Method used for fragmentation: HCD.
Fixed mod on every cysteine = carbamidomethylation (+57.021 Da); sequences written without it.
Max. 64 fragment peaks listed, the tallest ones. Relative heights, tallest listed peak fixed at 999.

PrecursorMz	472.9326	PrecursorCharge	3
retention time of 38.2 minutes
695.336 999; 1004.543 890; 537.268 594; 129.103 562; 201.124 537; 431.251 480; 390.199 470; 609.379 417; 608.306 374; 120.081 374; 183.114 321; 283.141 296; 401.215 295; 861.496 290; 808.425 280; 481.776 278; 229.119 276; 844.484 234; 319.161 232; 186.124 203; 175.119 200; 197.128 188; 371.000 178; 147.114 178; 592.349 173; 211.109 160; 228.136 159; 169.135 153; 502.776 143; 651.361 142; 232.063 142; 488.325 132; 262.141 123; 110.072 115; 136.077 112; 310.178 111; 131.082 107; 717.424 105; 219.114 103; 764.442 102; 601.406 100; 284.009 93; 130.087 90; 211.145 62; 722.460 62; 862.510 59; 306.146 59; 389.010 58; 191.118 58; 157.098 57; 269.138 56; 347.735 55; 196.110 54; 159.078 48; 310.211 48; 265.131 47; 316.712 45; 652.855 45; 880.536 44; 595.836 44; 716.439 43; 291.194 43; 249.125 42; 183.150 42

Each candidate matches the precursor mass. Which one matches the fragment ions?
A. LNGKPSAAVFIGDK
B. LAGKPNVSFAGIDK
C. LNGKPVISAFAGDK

Choose C, LNGKPVISAFAGDK. For the b and y ions, the match counts are 6 for A, 2 for B and 15 for C.

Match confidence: 0.99
Peak annotations:
  147.11 y1
  262.14 y2
  319.16 y3
  390.20 y4
  537.27 y5
  269.14 y5++
  608.31 y6
  695.34 y7
  808.43 y8
  1004.54 y10
  502.78 y10++
  228.14 b2
  609.38 b6
  722.46 b7
  880.54 b9
  129.10 y1-H2O
  130.09 y1-NH3
  211.11 b2-NH3
  592.35 b6-NH3
  862.51 b9-H2O
  131.08 SA-CO internal
  159.08 SA internal
  169.14 PV-CO internal
  183.11 IS-H2O internal
  186.12 GK internal
  191.12 AF-CO internal
  197.13 PV internal
  201.12 IS internal
  219.11 AF internal
  306.15 SAF internal
  310.21 PVI internal
  120.08 imm. F